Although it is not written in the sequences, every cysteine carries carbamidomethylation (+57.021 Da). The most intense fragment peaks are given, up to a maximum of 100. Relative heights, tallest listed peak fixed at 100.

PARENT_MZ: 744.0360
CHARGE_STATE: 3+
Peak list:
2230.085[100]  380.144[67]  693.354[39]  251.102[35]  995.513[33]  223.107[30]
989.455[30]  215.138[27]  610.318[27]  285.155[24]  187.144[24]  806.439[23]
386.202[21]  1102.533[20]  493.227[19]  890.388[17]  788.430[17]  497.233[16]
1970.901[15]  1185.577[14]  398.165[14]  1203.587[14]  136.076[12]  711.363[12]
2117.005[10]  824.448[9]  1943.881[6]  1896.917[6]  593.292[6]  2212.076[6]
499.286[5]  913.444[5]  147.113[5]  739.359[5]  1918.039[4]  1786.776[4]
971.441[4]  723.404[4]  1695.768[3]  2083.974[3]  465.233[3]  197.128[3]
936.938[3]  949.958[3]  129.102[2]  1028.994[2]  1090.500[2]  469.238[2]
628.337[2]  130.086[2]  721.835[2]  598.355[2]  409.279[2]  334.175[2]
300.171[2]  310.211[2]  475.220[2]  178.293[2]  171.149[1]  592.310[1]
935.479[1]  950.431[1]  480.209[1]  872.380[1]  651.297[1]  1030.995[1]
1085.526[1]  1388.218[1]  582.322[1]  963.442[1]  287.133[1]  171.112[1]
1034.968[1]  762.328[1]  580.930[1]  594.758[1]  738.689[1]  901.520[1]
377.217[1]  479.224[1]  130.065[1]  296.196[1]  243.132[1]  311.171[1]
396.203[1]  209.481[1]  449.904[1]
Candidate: LGYAGNTEPQFIIPSCIAIK plus a potassium ion in place of a proton (+37.956 Da), site not determined
Confidence: 40%
Competing matches: other 60%
What each peak is:
y1-H2O	129.102
y1-NH3	130.086
immonium Y	136.076
y1	147.113
b2	171.112
b3	334.175
y7-NH3++	386.202
y9-NH3++	499.286
y7	788.430
y8	901.520
y16++	913.444
b16	1786.776
y17	1896.917
b18	1970.901
b19	2083.974
y19	2117.005
parent	2230.085

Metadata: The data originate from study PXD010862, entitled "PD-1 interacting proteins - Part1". Sample: Mus musculus. Sample conditions: material: CD4+ effector T cells; extract: Strep-Tactin affinity purification of PD-1 complexes. Proteins were proteolysed with trypsin. The spectra were recorded on Orbitrap Fusion Lumos. Processing: isotope clusters collapsed and converted to charge 1; other peaks left as measured.